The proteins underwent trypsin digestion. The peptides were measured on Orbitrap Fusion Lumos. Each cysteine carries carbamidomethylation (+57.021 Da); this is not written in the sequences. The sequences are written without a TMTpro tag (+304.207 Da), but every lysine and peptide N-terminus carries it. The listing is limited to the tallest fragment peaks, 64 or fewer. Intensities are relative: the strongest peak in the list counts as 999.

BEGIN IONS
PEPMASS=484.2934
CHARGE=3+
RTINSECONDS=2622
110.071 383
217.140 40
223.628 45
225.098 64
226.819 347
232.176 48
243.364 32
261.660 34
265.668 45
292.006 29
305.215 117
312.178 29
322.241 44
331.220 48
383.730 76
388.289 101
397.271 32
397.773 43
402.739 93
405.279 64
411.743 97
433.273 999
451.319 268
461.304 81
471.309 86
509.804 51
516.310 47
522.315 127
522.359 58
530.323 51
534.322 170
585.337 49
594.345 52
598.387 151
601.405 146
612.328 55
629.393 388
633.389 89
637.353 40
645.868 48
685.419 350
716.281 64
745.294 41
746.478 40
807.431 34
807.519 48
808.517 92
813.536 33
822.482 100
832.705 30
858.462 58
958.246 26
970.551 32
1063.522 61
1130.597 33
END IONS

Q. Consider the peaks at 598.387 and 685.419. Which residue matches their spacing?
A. The interval measures 87.032 and matches serine (S), residue mass 87.032.

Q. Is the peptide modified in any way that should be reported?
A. None to report.

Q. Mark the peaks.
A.
ion	m/z
y1	451.319
y2	598.387
y3	685.419
y4	822.482
y4^2	411.743
y6^2	509.804
b1	433.273
b2	530.323
b3	629.393
b4^2	383.730
y4-H2O^2	402.739
a1	405.279
internal HS	225.098
imm(H)	110.071
cleaved tag	305.215

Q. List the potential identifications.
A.
  QPVHSFK, 99%

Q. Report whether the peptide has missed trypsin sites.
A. There are none.